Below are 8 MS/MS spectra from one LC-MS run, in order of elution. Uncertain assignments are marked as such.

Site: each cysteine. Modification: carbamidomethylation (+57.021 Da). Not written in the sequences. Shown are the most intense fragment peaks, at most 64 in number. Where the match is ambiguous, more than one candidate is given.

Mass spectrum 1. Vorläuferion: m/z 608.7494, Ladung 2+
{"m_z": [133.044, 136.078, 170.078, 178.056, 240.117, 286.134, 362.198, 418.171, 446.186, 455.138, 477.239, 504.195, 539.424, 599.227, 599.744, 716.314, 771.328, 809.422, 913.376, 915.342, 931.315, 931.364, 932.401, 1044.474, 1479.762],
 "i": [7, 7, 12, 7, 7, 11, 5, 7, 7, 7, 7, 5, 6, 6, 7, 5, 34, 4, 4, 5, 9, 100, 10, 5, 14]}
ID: DGICYMDQSK 90%
Labelled peaks: 136.078: imm. Y, 286.134: b3, 362.198: y3, 455.138: internal-CYM, 477.239: y4, 599.744: prec-H2O²⁺, 771.328: y6, 931.364: y7

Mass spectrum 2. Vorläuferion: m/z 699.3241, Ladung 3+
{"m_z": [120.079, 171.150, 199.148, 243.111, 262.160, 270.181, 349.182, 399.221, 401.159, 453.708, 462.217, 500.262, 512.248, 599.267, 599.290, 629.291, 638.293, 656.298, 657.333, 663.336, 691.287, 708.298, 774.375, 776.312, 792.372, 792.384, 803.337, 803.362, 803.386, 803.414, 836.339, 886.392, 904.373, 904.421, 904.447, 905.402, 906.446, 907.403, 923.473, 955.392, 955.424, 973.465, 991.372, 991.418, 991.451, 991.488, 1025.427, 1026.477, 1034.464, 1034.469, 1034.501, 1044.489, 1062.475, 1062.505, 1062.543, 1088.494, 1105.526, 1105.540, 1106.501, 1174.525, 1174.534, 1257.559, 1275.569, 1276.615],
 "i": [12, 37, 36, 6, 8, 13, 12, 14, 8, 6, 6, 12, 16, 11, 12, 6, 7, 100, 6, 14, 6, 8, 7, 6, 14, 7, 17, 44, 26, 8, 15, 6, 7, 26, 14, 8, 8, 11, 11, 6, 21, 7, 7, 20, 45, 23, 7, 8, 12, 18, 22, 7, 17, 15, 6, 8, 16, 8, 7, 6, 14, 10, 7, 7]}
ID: VVAETYENQASTFGSYSSR 99%
Labelled peaks: 120.079: imm. F, 171.150: a2, 199.148: b2, 270.181: b3, 349.182: y3, 399.221: b4, 500.262: b5, 512.248: y4, 599.267: y5, 638.293: y6-H2O, 656.298: y6, 663.336: b6, 774.375: b7-H2O, 792.372: b7, 803.362: y7, 886.392: y8-H2O, 904.421: y8, 991.451: y9, 1034.469: b9, 1044.489: y10-H2O, 1062.475: y10, 1088.494: b10-NH3, 1105.526: b10, 1174.534: b11-H2O, 1275.569: b12-H2O

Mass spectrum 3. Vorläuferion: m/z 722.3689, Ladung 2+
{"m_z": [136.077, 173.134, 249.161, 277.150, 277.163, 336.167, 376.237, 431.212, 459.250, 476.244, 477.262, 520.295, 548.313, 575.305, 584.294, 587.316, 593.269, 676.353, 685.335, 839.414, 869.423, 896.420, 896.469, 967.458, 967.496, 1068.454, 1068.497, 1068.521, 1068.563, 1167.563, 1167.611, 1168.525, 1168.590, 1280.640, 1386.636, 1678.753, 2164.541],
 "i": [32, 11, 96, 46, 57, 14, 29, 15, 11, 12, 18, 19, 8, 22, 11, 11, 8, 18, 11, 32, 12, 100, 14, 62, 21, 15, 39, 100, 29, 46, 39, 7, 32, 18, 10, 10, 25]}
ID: YLVTAGYTVEAEK 99%
Labelled peaks: 136.077: imm. Y, 249.161: a2, 277.150: b2, 476.244: y4, 477.262: b4, 548.313: b5, 575.305: y5, 584.294: y11²⁺, 587.316: b6-H2O, 676.353: y6, 839.414: y7, 869.423: b8, 896.420: y8, 967.458: y9, 1068.521: y10, 1167.611: y11, 1168.590: b11

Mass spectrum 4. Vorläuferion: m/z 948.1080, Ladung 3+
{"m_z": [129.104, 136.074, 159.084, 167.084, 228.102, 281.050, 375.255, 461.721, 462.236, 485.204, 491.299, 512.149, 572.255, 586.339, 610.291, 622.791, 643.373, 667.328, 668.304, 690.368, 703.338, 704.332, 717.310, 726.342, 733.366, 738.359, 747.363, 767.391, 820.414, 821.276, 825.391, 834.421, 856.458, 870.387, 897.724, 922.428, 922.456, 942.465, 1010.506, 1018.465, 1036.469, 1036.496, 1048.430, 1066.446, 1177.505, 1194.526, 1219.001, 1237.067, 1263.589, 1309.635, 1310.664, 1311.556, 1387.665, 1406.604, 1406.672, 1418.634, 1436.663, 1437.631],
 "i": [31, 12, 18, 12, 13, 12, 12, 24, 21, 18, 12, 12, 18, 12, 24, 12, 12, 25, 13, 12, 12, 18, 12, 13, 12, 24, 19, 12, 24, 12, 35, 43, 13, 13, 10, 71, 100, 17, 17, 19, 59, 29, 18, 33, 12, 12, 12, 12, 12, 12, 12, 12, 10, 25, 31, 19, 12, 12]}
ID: ELKPPSDGFGYASSPSWNPSAGFNSSR 90%
Labelled peaks: 136.074: imm. Y, 461.721: y9²⁺, 610.291: y5, 622.791: b12-H2O²⁺, 667.328: y6, 738.359: y7, 767.391: b7, 825.391: y8, 922.428: y9, 1010.506: b10-H2O, 1018.465: y10-H2O, 1036.469: y10, 1406.672: y13, 1418.634: b14-H2O, 1436.663: b14

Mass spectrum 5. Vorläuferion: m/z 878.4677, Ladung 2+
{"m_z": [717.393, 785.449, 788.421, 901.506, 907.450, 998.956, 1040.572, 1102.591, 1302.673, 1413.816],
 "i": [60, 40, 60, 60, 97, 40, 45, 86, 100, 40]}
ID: NPIETVNSLAPAAFSPK 90%
Labelled peaks: 717.393: y7, 788.421: y8, 901.506: y9, 1102.591: y11

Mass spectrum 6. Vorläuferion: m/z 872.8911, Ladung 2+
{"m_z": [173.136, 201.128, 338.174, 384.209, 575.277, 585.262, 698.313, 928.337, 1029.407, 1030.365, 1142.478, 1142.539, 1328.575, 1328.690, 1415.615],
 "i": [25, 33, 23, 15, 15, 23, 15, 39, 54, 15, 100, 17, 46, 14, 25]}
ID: SLESWITDDTSGDYR 90%
Labelled peaks: 585.262: b5-H2O, 698.313: y6, 1029.407: y9, 1142.478: y10, 1328.575: y11, 1415.615: y12

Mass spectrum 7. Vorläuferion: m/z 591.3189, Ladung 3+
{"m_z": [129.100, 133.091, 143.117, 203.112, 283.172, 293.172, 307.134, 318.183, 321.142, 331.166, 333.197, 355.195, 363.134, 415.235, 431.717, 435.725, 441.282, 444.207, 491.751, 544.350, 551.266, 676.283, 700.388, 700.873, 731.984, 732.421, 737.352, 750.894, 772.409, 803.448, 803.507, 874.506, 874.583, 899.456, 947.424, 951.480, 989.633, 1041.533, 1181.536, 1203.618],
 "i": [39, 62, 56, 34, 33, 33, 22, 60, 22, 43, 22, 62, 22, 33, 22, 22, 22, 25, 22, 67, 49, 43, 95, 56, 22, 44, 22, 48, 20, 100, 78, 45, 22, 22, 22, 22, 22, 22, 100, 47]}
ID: GITTPVDDVAASTLLGNK 90%
Labelled peaks: 143.117: a2, 318.183: y3, 355.195: b4-H2O, 544.350: y5, 700.388: y14²⁺, 732.421: y7, 750.894: y15²⁺, 803.448: y8, 874.506: y9, 951.480: b10-H2O, 1203.618: y12

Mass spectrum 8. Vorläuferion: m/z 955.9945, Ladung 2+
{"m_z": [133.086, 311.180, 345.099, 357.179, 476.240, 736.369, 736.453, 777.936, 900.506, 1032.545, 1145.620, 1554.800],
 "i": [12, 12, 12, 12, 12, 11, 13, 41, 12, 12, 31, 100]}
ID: ENIPPNTLLGSALDVSDR 60%; else something else 40%
Labelled peaks: 357.179: b3, 476.240: y4, 1032.545: y10, 1145.620: y11, 1554.800: y15

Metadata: The material is from Opisthorchis viverrini. Digestion protease: trypsin. The data come from TripleTOF 6600.